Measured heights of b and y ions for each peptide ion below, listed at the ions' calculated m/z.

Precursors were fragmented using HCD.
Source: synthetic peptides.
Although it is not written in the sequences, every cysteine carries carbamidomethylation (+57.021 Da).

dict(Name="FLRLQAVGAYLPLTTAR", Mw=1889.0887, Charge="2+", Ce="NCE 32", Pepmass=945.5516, mass_to_charge=[175.119,417.261,658.388,1062.594,1232.700], RelativeIntensity=[1.000,0.667,0.667,0.667,1.000], ion=["y1","b3","y6","y10","y12"])

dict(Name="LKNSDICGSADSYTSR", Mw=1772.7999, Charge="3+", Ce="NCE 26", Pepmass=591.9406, mass_to_charge=[175.119,242.186,262.151,263.635,279.648,307.151,336.190,356.229,363.199,364.664,400.183,416.205,443.261,443.699,444.716,472.209,488.232,523.750,526.262,552.225,558.288,581.264,608.767,613.294,624.780,671.372,728.321,766.818,799.358,800.351,830.865,831.403,886.390,888.424,943.412,975.456,1046.494,1103.442,1161.521], RelativeIntensity=[0.030,0.090,0.070,0.020,0.020,0.030,0.020,0.020,0.330,0.020,0.030,0.060,0.020,0.030,0.040,0.020,0.080,0.040,0.360,0.260,0.250,0.090,0.030,0.670,0.040,0.370,1.000,0.010,0.500,0.160,0.050,0.150,0.200,0.120,0.560,0.100,0.040,0.080,0.030], ion=["y1","b2","y2","y4²⁺","b5²⁺","y5²⁺","b6²⁺","b3","y3","y6²⁺","y7²⁺","b7²⁺","b4","y8²⁺","b8²⁺","y9²⁺","b9²⁺","b10²⁺","y4","y10²⁺","b5","b11²⁺","y11²⁺","y5","b12²⁺","b6","y6","y14²⁺","y7","b15²⁺","y15²⁺","b7","y8","b8","y9","b9","b10","y10","b11"])

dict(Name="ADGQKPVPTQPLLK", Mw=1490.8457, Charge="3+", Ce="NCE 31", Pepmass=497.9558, mass_to_charge=[147.113,187.071,260.197,372.151,398.750,470.334,500.246,560.858,597.299,598.392,696.367,699.440,710.912,796.493,992.614], RelativeIntensity=[0.118,0.431,0.098,0.078,0.627,0.863,0.118,0.098,0.235,0.157,0.529,0.392,0.216,1.000,0.510], ion=["y1","b2","y2","b4","y7²⁺","y4","b5","y10²⁺","b6","y5","b7","y6","y13²⁺","y7","y9"])

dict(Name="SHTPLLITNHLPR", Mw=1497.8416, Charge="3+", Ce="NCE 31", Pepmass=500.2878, mass_to_charge=[175.119,225.098,261.661,272.172,326.146,369.206,385.256,482.290,522.315,536.283,587.359,636.358,637.883,649.367,737.405,850.489,963.573], RelativeIntensity=[0.070,1.000,0.090,0.220,0.320,0.130,0.200,0.180,0.180,0.070,0.290,0.280,0.190,0.100,0.560,0.250,0.170], ion=["y1","b2","y4²⁺","y2","b3","y6²⁺","y3","y8²⁺","y4","b5","y10²⁺","y5","y11²⁺","b6","y6","y7","y8"])

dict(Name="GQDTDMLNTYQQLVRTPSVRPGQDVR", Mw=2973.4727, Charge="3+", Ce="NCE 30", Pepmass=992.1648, mass_to_charge=[175.119,186.087,274.187,301.114,517.189,555.804,606.328,671.347,981.473,1050.569,1107.591,1152.574,1164.133,1201.100,1229.653,1351.154,1395.204,1400.688], RelativeIntensity=[0.070,0.040,1.000,0.020,0.010,0.010,0.020,0.030,0.030,0.020,0.030,0.020,0.020,0.050,0.020,0.530,0.030,0.010], ion=["y1","b2","y2","b3","b5","y10²⁺","y11²⁺","y6","b17²⁺","y18²⁺","y19²⁺","b20²⁺","y20²⁺","b21²⁺","y21²⁺","b24²⁺","y24²⁺","b25²⁺"])

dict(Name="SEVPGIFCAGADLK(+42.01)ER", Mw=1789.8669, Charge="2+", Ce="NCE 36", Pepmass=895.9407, mass_to_charge=[175.119,217.082,304.162,316.150,470.225,474.267,531.256,583.309,587.351,702.378,738.369,773.415,830.437,901.474,1061.504,1208.573,1321.657,1378.678,1475.731], RelativeIntensity=[0.230,0.740,0.060,0.080,0.030,0.100,0.020,0.020,0.740,0.160,0.180,0.110,0.660,0.650,0.760,1.000,0.090,0.210,0.430], ion=["y1","b2","y2","b3","b5","y3","y9²⁺","b6","y4","y5","y13²⁺","y6","y7","y8","y9","y10","y11","y12","y13"])

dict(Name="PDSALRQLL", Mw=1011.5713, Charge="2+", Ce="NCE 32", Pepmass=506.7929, mass_to_charge=[132.102,213.087,245.186,300.119,320.674,371.156,384.704,441.246,529.346,640.341,642.430,713.467,768.400,800.499,881.484,915.526], RelativeIntensity=[0.110,0.320,0.040,0.110,0.040,0.040,0.220,0.070,0.130,0.060,0.190,0.190,0.140,0.890,0.070,1.000], ion=["y1","b2","y2","b3","b6²⁺","b4","b7²⁺","b8²⁺","y4","b6","y5","y6","b7","y7","b8","y8"])

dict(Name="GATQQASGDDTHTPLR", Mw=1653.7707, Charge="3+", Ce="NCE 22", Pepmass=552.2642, mass_to_charge=[129.066,230.114,358.172,362.709,385.256,420.222,486.231,486.303,506.246,549.762,557.268,585.281,649.310,713.339,763.863], RelativeIntensity=[0.086,0.314,0.114,0.086,0.029,0.029,0.114,0.029,0.200,0.657,0.086,1.000,0.714,0.171,0.143], ion=["b2","b3","b4","y6²⁺","y3","y7²⁺","b5","y4","y9²⁺","y10²⁺","b6","y11²⁺","y12²⁺","y13²⁺","y14²⁺"])

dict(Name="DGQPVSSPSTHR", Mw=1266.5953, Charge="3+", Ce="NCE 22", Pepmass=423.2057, mass_to_charge=[173.056,299.159,301.114,342.675,386.191,435.725,484.251,597.310,684.342,771.374,870.443], RelativeIntensity=[0.080,0.040,0.120,0.020,0.060,0.040,1.000,0.080,0.030,0.200,0.020], ion=["b2","y5²⁺","b3","y6²⁺","y7²⁺","y8²⁺","y9²⁺","y5","y6","y7","y8"])

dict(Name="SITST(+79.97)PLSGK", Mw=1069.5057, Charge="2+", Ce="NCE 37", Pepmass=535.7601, mass_to_charge=[147.113,201.123,204.134,251.155,291.166,302.171,404.250,501.303,769.349,870.397], RelativeIntensity=[0.180,0.390,0.100,0.040,0.420,0.070,0.080,1.000,0.040,0.290], ion=["y1","b2","y2","y5²⁺","y3","b3","y4","y5","y7","y8"])

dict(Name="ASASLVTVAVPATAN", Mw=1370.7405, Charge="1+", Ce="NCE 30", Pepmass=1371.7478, mass_to_charge=[133.061,159.076,204.098,305.146,317.146,430.230,473.235,529.298,572.304,630.346,643.341,729.414,800.451,899.520], RelativeIntensity=[0.040,0.010,0.020,0.060,0.040,0.190,1.000,0.280,0.160,0.140,0.030,0.210,0.380,0.080], ion=["y1","b2","y2","y3","b4","b5","y5","b6","y6","b7","y7","b8","b9","b10"])

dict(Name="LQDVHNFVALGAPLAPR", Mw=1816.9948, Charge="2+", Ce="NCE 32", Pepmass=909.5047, mass_to_charge=[175.119,242.150,272.172,343.209,357.177,456.245,553.346,593.304,624.383,681.404,681.886,707.347,731.420,788.933,794.488,852.963,854.416,865.525,953.484,964.594,1024.521,1111.662,1137.605,1194.627,1225.705,1265.664,1362.764,1461.833,1576.859], RelativeIntensity=[0.110,0.260,0.240,0.090,0.540,0.090,0.400,0.270,0.120,0.590,0.340,0.230,0.060,0.070,0.390,0.040,0.190,0.920,0.200,0.710,0.120,0.690,0.070,0.050,1.000,0.080,0.550,0.020,0.110], ion=["y1","b2","y2","y3","b3","b4","y5","b5","y6","y7","y13²⁺","b6","y14²⁺","y15²⁺","y8","y16²⁺","b7","y9","b8","y10","b9","y11","b10","b11","y12","b12","y13","y14","y15"])

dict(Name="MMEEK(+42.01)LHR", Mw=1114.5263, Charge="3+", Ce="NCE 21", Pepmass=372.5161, mass_to_charge=[175.119,263.088,298.187,312.178,362.709,425.262,427.230,492.750,595.367,724.410,853.453], RelativeIntensity=[0.060,0.040,0.020,0.110,0.060,0.080,0.350,1.000,0.060,0.100,0.050], ion=["y1","b2","y4²⁺","y2","y5²⁺","y3","y6²⁺","y7²⁺","y4","y5","y6"])